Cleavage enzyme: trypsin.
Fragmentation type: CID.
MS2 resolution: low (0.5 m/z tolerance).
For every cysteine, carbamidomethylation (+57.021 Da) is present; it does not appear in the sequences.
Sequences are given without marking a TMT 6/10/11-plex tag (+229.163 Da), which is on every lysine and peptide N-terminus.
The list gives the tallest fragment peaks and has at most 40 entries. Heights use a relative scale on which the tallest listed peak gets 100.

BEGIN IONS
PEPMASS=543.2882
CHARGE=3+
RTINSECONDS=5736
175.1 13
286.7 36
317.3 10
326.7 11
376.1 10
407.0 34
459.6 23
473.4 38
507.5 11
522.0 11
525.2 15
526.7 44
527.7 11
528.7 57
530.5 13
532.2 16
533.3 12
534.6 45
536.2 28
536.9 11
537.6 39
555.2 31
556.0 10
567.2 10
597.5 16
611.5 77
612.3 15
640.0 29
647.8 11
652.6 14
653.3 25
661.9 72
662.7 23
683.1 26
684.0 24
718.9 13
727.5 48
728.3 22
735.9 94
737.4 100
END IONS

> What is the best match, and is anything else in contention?
SVRPFEFETMR (99%)

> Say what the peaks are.
y1	175.1
b3²⁺	286.7
b1	317.3
y3	407.0
b6²⁺	473.4
y8²⁺	528.7
y4	536.2
prec-H2O³⁺	537.6
b8²⁺	611.5
b9²⁺	661.9
y5	683.1
b10²⁺	727.5